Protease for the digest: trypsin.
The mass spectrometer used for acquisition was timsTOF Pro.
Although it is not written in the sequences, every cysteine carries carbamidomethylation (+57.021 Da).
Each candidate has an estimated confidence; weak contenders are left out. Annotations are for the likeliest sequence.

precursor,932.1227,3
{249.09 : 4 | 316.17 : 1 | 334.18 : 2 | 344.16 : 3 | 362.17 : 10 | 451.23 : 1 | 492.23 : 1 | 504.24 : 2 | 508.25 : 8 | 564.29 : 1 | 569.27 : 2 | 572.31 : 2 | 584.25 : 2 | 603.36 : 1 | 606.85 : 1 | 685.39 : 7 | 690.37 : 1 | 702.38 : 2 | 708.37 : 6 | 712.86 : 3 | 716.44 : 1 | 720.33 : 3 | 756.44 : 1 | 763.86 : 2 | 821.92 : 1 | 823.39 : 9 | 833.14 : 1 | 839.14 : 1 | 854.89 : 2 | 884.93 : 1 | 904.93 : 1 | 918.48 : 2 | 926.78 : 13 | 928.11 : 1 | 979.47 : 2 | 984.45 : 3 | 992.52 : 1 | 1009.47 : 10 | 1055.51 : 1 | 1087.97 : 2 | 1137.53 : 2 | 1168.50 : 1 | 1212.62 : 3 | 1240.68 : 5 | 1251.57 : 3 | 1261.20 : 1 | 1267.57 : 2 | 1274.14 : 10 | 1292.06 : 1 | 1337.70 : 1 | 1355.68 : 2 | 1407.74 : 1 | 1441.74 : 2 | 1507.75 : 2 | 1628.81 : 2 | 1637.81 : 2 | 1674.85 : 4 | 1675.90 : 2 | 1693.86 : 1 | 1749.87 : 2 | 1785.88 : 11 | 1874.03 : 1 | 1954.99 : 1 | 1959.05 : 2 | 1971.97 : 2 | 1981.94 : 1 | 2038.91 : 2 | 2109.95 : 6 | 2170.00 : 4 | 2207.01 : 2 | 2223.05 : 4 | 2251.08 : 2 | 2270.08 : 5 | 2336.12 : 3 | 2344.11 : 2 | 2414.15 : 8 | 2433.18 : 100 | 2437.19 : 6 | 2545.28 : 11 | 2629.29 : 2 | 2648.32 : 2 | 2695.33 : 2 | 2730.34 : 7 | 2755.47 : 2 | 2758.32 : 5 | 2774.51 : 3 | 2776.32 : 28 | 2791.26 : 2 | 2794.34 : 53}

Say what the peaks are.
- 451.23: y3
- 508.25: y4
- 708.37: y6
- 823.39: y7
- 1009.47: y8
- 1137.53: y9
- 569.27: y9^2+
- 1251.57: y10
- 720.33: y12^2+
- 984.45: y16^2+
- 2038.91: y17
- 2109.95: y18
- 2223.05: y19
- 2336.12: y20
- 2433.18: y21
- 249.09: b2
- 362.17: b3
- 572.31: b5
- 685.39: b6
- 756.44: b7
- 564.29: b10^2+
- 1240.68: b11
- 1355.68: b12
- 1785.88: b16
- 1971.97: b17
- 2344.11: b21
- 690.37: y6-H2O
- 2629.29: y23-H2O
- 344.16: b3-H2O
- 1337.70: b12-H2O
- 712.86: b13-H2O^2+
- 884.93: b16-NH3^2+
- 2170.00: b19-H2O
- 2270.08: b20-NH3
- 334.18: a3
- 2794.34: parent
- 603.36: internal PLIAAH

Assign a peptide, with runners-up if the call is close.
M[Oxidation]TLPLIAAHYLDSTNQWDTVGFER 99%

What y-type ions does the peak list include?
y3, y4, y6, y7, y8, y9, y10, y12, y16, y17, y18, y19, y20 and y21.

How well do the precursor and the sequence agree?
+1.1 ppm, based on a calculated m/z of 932.1217.

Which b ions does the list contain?
b2, b3, b5, b6, b7, b10, b11, b12, b16, b17 and b21.